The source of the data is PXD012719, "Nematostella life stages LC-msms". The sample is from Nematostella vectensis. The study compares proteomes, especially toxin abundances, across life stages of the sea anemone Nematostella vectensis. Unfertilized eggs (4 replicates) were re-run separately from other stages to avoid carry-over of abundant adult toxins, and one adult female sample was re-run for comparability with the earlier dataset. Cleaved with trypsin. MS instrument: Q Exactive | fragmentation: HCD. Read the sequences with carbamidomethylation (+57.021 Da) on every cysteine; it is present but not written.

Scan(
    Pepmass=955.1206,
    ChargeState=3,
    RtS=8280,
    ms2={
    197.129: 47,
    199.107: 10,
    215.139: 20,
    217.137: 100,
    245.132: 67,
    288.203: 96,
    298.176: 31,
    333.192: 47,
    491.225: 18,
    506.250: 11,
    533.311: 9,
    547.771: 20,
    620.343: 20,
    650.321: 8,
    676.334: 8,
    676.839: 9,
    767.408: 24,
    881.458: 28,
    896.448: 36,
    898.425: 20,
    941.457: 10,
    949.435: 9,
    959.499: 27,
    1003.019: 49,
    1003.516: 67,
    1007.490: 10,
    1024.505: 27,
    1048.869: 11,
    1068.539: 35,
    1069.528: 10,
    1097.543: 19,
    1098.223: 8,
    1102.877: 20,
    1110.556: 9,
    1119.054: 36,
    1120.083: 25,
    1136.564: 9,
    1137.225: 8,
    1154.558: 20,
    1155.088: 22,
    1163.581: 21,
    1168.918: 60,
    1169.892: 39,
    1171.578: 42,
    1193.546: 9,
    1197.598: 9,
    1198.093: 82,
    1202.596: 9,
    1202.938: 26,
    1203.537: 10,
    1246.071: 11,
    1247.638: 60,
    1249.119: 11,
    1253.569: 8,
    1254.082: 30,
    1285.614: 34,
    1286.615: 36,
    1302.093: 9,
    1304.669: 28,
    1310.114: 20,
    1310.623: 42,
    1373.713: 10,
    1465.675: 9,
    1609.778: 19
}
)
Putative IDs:
* LMIGMFDRDNNGTINFQEFSSLWK (0.99)
Mods: none
Calculated monoisotopic mass: 2862.3469 Da
Explained intensity: 34%
From protein: EF-hand domain-containing protein (NEMVEDRAFT_v1g236562, A7RRG9)
Residues: 56-79
Organism: Nematostella vectensis
Residues the ladder does not order: L1-M2, G4-N10, N11-T13, S21-L22, W23-K24
Ion assignments: {"y2": 333.192, "y4": 533.311, "y5": 620.343, "y6": 767.408, "y7": 896.448, "y8": 1024.505, "y9": 1171.578, "y10": 1285.614, "y21++": 1253.569, "y22++": 1310.114, "b2": 245.132, "b10": 1193.546, "b13": 1465.675, "y8-NH3": 1007.490, "y9-NH3": 1154.558, "y16-H2O++": 941.457, "a2": 217.137, "prec-NH3+++": 949.435, "y10 iso1": 1286.615, "y22++ iso1": 1310.623}